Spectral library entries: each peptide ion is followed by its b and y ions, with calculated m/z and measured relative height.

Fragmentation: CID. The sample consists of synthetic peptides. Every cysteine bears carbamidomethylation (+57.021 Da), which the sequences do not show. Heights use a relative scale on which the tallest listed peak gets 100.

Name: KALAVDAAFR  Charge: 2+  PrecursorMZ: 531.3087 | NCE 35
[933.515,100] <y(9)>
[887.499,9] <b(9)>
[862.478,81] <y(8)>
[749.394,67] <y(7)>
[740.430,7] <b(8)>
[678.357,64] <y(6)>
[669.393,4] <b(7)>
[598.356,34] <b(6)>
[579.289,56] <y(5)>
[483.329,29] <b(5)>
[467.261,3] <y(9)++>
[464.262,54] <y(4)>
[444.253,45] <b(9)++>
[393.224,8] <y(3)>
[384.261,23] <b(4)>
[375.201,1] <y(7)++>
[370.719,2] <b(8)++>
[339.682,2] <y(6)++>
[335.200,1] <b(7)++>
[322.187,5] <y(2)>
[313.223,10] <b(3)>
[290.148,1] <y(5)++>
[242.168,1] <b(5)++>
[200.139,8] <b(2)>
[175.119,5] <y(1)>

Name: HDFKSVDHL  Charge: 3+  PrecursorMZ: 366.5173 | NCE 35
[829.384,1] <b(7)>
[714.357,3] <b(6)>
[698.383,1] <y(6)>
[615.289,1] <b(5)>
[570.288,31] <y(5)>
[528.257,24] <b(4)>
[483.725,92] <b(8)++>
[480.743,8] <y(8)++>
[423.229,100] <y(7)++>
[415.196,7] <b(7)++>
[400.162,12] <b(3)>
[384.188,25] <y(3)>
[357.682,5] <b(6)++>
[349.695,4] <y(6)++>
[308.148,6] <b(5)++>
[285.648,12] <y(5)++>
[269.161,5] <y(2)>
[264.632,18] <b(4)++>
[253.093,79] <b(2)>
[242.132,1] <y(4)++>
[192.598,1] <y(3)++>
[132.102,6] <y(1)>
[127.050,1] <b(2)++>

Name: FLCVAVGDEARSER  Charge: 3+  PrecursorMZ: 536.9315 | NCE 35
[991.455,1] <b(9)>
[919.423,1] <y(8)>
[862.413,1] <b(8)>
[862.401,1] <y(7)>
[747.386,1] <b(7)>
[747.374,1] <y(6)>
[731.359,3] <y(13)++>
[717.838,1] <b(13)++>
[690.364,2] <b(6)>
[674.817,100] <y(12)++>
[653.316,1] <b(12)++>
[618.332,1] <y(5)>
[609.800,1] <b(11)++>
[594.802,31] <y(11)++>
[591.296,2] <b(5)>
[547.295,1] <y(4)>
[545.268,22] <y(10)++>
[520.259,2] <b(4)>
[509.749,10] <y(9)++>
[460.215,11] <y(8)++>
[431.704,1] <y(7)++>
[421.190,9] <b(3)>
[391.194,1] <y(3)>
[374.191,2] <y(6)++>
[309.670,1] <y(5)++>
[304.162,1] <y(2)>
[261.160,7] <b(2)>
[175.119,1] <y(1)>

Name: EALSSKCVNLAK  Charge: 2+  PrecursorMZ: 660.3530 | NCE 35
[1190.656,1] <y(11)>
[1173.593,27] <b(11)>
[1119.619,12] <y(10)>
[1102.556,18] <b(10)>
[1006.535,84] <y(9)>
[989.472,24] <b(9)>
[919.503,65] <y(8)>
[875.429,13] <b(8)>
[832.471,45] <y(7)>
[776.361,5] <b(7)>
[704.376,85] <y(6)>
[616.330,9] <b(6)>
[595.832,39] <y(11)++>
[587.300,9] <b(11)++>
[560.313,100] <y(10)++>
[551.782,17] <b(10)++>
[544.345,20] <y(5)>
[503.771,66] <y(9)++>
[495.240,10] <b(9)++>
[488.235,6] <b(5)>
[460.255,13] <y(8)++>
[445.277,28] <y(4)>
[438.218,1] <b(8)++>
[416.739,6] <y(7)++>
[401.203,4] <b(4)>
[352.692,1] <y(6)++>
[331.234,12] <y(3)>
[314.171,8] <b(3)>
[218.150,15] <y(2)>
[201.087,13] <b(2)>

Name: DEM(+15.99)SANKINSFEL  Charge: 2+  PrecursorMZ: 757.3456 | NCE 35
[1382.589,1] <b(12)>
[1269.614,1] <y(11)>
[1253.547,42] <b(11)>
[1122.579,7] <y(10)>
[1106.478,19] <b(10)>
[1035.547,3] <y(9)>
[1019.446,27] <b(9)>
[964.510,12] <y(8)>
[905.403,34] <b(8)>
[850.467,6] <y(7)>
[792.319,9] <b(7)>
[722.372,9] <y(6)>
[699.832,13] <y(12)++>
[691.798,100] <b(12)++>
[664.224,7] <b(6)>
[635.311,15] <y(11)++>
[627.277,17] <b(11)++>
[609.288,23] <y(5)>
[561.793,3] <y(10)++>
[553.743,3] <b(10)++>
[550.181,5] <b(5)>
[518.277,1] <y(9)++>
[510.227,1] <b(9)++>
[495.245,9] <y(4)>
[479.144,3] <b(4)>
[453.205,1] <b(8)++>
[408.213,7] <y(3)>
[392.112,3] <b(3)>
[261.145,5] <y(2)>
[245.077,1] <b(2)>

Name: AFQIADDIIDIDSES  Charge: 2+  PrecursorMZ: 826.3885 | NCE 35
[1546.727,1] <b(14)>
[1433.664,2] <y(13)>
[1417.685,7] <b(13)>
[1330.652,21] <b(12)>
[1305.606,2] <y(12)>
[1215.626,100] <b(11)>
[1192.522,9] <y(11)>
[1121.484,8] <y(10)>
[1102.542,10] <b(10)>
[1006.458,8] <y(9)>
[987.515,53] <b(9)>
[891.431,3] <y(8)>
[874.430,19] <b(8)>
[778.346,27] <y(7)>
[761.346,29] <b(7)>
[665.262,90] <y(6)>
[646.320,9] <b(6)>
[550.235,21] <y(5)>
[531.293,8] <b(5)>
[460.255,15] <b(4)>
[437.151,39] <y(4)>
[347.171,1] <b(3)>
[322.124,6] <y(3)>
[235.092,2] <y(2)>

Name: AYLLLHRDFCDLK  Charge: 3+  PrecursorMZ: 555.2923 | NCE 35
[982.547,1] <b(8)>
[953.451,1] <y(7)>
[867.520,2] <b(7)>
[797.350,3] <y(6)>
[796.916,3] <y(12)++>
[759.382,5] <b(12)++>
[715.385,46] <y(11)++>
[711.419,4] <b(6)>
[702.840,100] <b(11)++>
[682.323,7] <y(5)>
[658.843,26] <y(10)++>
[602.301,12] <y(9)++>
[574.360,3] <b(5)>
[565.311,1] <b(9)++>
[545.759,59] <y(8)++>
[535.254,9] <y(4)>
[491.777,4] <b(8)++>
[477.229,16] <y(7)++>
[461.276,4] <b(4)>
[434.264,3] <b(7)++>
[399.179,1] <y(6)++>
[375.224,1] <y(3)>
[356.213,1] <b(6)++>
[348.192,5] <b(3)>
[341.665,1] <y(5)++>
[268.131,1] <y(4)++>
[260.197,23] <y(2)>
[235.108,9] <b(2)>
[188.116,1] <y(3)++>

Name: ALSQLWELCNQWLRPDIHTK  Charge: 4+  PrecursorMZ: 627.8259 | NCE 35
[1343.641,1] <b(11)>
[1219.126,1] <y(19)++>
[1215.583,1] <b(10)>
[1181.592,1] <b(19)++>
[1165.648,1] <y(9)>
[1101.540,1] <b(9)>
[1062.538,1] <b(17)++>
[1055.039,4] <y(16)++>
[1005.996,1] <b(16)++>
[998.497,5] <y(15)++>
[979.568,1] <y(8)>
[948.483,1] <b(15)++>
[941.509,4] <b(8)>
[905.457,16] <y(14)++>
[899.956,1] <b(14)++>
[866.484,2] <y(7)>
[840.936,31] <y(13)++>
[828.425,14] <b(7)>
[784.394,58] <y(12)++>
[775.392,100] <y(18)+++>
[754.381,1] <b(18)+++>
[746.381,5] <y(17)+++>
[710.383,5] <y(6)>
[704.378,48] <y(11)++>
[703.695,5] <y(16)+++>
[699.382,15] <b(6)>
[666.000,11] <y(15)+++>
[647.357,8] <y(10)++>
[613.330,2] <y(5)>
[603.974,43] <y(14)+++>
[583.327,22] <y(9)++>
[560.959,29] <y(13)+++>
[523.265,17] <y(12)+++>
[513.303,10] <b(5)>
[498.303,2] <y(4)>
[490.288,13] <y(8)++>
[469.921,5] <y(11)+++>
[433.746,10] <y(7)++>
[431.907,2] <y(10)+++>
[400.219,4] <b(4)>
[389.221,1] <y(9)+++>
[385.219,1] <y(3)>
[355.695,1] <y(6)++>
[327.194,1] <y(8)+++>
[307.169,1] <y(5)++>
[272.160,1] <b(3)>
[249.655,1] <y(4)++>
[248.160,1] <y(2)>
[237.466,1] <y(6)+++>
[205.115,1] <y(5)+++>
[193.113,1] <y(3)++>
[185.128,2] <b(2)>

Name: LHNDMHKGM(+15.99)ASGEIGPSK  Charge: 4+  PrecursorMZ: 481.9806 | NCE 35
[1049.493,1] <y(11)>
[876.414,1] <b(7)>
[846.385,1] <b(16)++>
[845.436,1] <y(9)>
[797.859,1] <b(15)++>
[774.399,1] <y(8)>
[769.348,4] <b(14)++>
[748.320,1] <b(6)>
[723.347,1] <y(14)++>
[712.806,100] <b(13)++>
[687.367,5] <y(7)>
[657.827,1] <y(13)++>
[648.285,7] <b(12)++>
[630.346,5] <y(6)>
[619.774,13] <b(11)++>
[611.261,2] <b(5)>
[604.610,2] <y(17)+++>
[593.603,2] <b(17)+++>
[589.298,1] <y(12)++>
[576.258,8] <b(10)++>
[564.592,1] <b(16)+++>
[558.924,2] <y(16)+++>
[540.739,1] <b(9)++>
[532.242,13] <b(15)+++>
[525.250,1] <y(11)++>
[520.910,2] <y(15)+++>
[513.234,14] <b(14)+++>
[501.303,35] <y(5)>
[480.220,1] <b(4)>
[475.540,40] <b(13)+++>
[438.711,1] <b(7)++>
[432.526,5] <b(12)+++>
[423.222,1] <y(9)++>
[413.518,5] <b(11)+++>
[393.201,1] <y(12)+++>
[388.219,78] <y(4)>
[384.508,2] <b(10)+++>
[374.663,1] <b(6)++>
[365.193,1] <b(3)>
[360.829,1] <b(9)+++>
[344.187,3] <y(7)++>
[331.198,16] <y(3)>
[315.676,1] <y(6)++>
[311.817,1] <b(8)+++>
[251.155,16] <y(5)++>
[251.150,16] <b(2)>
[240.614,1] <b(4)++>
[234.145,2] <y(2)>
[194.613,2] <y(4)++>
[183.100,1] <b(3)++>
[166.102,1] <y(3)++>
[147.113,1] <y(1)>

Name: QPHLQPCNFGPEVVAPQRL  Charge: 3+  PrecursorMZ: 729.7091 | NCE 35
[1674.806,1] <b(15)>
[1504.700,1] <b(13)>
[1486.747,1] <y(13)>
[1405.632,1] <b(12)>
[1326.716,1] <y(12)>
[1212.674,2] <y(11)>
[1179.536,12] <b(10)>
[1122.515,10] <b(9)>
[1065.605,13] <y(10)>
[1028.513,1] <b(18)++>
[1008.584,15] <y(9)>
[981.504,3] <y(17)++>
[975.447,4] <b(8)>
[950.462,5] <b(17)++>
[911.531,4] <y(8)>
[886.433,2] <b(16)++>
[861.404,2] <b(7)>
[856.433,2] <y(15)++>
[837.906,100] <b(15)++>
[802.388,80] <b(14)++>
[792.404,35] <y(14)++>
[782.488,17] <y(7)>
[752.854,55] <b(13)++>
[743.877,23] <y(13)++>
[703.320,16] <b(12)++>
[701.373,7] <b(6)>
[683.420,63] <y(6)>
[663.862,9] <y(12)++>
[638.798,3] <b(11)++>
[606.840,7] <y(11)++>
[604.320,13] <b(5)>
[590.272,18] <b(10)++>
[584.352,73] <y(5)>
[561.761,8] <b(9)++>
[533.306,10] <y(10)++>
[513.314,88] <y(4)>
[504.795,20] <y(9)++>
[488.227,4] <b(8)++>
[476.262,5] <b(4)>
[456.269,1] <y(8)++>
[431.205,1] <b(7)++>
[416.262,2] <y(3)>
[391.748,1] <y(7)++>
[363.178,1] <b(3)>
[351.190,1] <b(6)++>
[342.214,2] <y(6)++>
[292.679,1] <y(5)++>
[288.203,1] <y(2)>
[257.161,2] <y(4)++>
[238.634,1] <b(4)++>
[226.119,1] <b(2)>

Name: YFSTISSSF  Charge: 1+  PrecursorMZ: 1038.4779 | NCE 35
[875.415,3] <y(8)>
[873.399,66] <b(8)>
[786.367,35] <b(7)>
[728.346,40] <y(7)>
[699.335,38] <b(6)>
[641.314,27] <y(6)>
[612.303,100] <b(5)>
[540.266,32] <y(5)>
[499.219,12] <b(4)>
[427.182,7] <y(4)>
[398.171,13] <b(3)>
[340.150,3] <y(3)>
[311.139,9] <b(2)>

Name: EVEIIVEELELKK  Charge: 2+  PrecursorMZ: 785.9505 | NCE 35
[1441.851,1] <y(12)>
[1424.788,1] <b(12)>
[1342.783,12] <y(11)>
[1296.693,5] <b(11)>
[1213.740,18] <y(10)>
[1183.609,12] <b(10)>
[1100.656,76] <y(9)>
[1054.567,8] <b(9)>
[987.572,100] <y(8)>
[941.483,7] <b(8)>
[888.504,51] <y(7)>
[812.440,4] <b(7)>
[759.461,20] <y(6)>
[721.429,7] <y(12)++>
[683.397,5] <b(6)>
[671.895,36] <y(11)++>
[630.419,12] <y(5)>
[607.374,12] <y(10)++>
[584.329,13] <b(5)>
[550.832,6] <y(9)++>
[517.334,9] <y(4)>
[494.290,2] <y(8)++>
[471.245,16] <b(4)>
[388.292,8] <y(3)>
[380.234,1] <y(6)++>
[358.161,16] <b(3)>
[275.208,3] <y(2)>
[229.118,1] <b(2)>